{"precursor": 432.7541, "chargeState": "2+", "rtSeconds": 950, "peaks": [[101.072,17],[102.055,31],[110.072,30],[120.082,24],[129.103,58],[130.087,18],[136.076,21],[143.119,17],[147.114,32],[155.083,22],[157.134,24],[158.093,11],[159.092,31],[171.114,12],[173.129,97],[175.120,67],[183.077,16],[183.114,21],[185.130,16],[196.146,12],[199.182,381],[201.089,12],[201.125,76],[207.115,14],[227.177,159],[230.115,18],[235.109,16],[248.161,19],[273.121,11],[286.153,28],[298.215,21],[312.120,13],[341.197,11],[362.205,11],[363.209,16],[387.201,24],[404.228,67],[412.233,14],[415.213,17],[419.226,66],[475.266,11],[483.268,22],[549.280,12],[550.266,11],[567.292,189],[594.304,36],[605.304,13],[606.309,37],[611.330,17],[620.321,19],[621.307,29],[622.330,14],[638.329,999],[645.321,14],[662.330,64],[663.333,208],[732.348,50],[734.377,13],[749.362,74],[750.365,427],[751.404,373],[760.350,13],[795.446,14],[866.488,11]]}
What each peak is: 175.120 y1, 404.228 y3, 567.292 y4, 638.329 y5, 227.177 b2, 298.215 b3, 158.093 y1-NH3, 286.153 y2-NH3, 387.201 y3-NH3, 549.280 y4-H2O, 550.266 y4-NH3, 620.321 y5-H2O, 621.307 y5-NH3, 199.182 a2, 157.134 int(LA-CO), 185.130 int(LA), 207.115 int(AY-CO), 230.115 int(TQ), 235.109 int(AY), 101.072 immonium Q, 136.076 immonium Y
Top candidate: ILAYTQR
Conf.: 99%
Mods: none
Elemental formula: C39H65N11O11
Theoretical neutral mass: 863.4865 Da
Explained intensity: 51%
Cleavages seen: 4 of 6
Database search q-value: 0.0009
Neutral mass: 863.494 Da
Stretches of unproven order: T5-Q6

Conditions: Recorded for this sample: material: cells; genotype: wild type; treatment: electron donor: methanol; dose: 20 mM; medium: sulfate basal medium with cobalt and vitamin B12; time: mid-exponential phase. Enzyme used for proteolysis: trypsin. The instrument was Orbitrap Exploris 480, and the fragmentation method was HCD.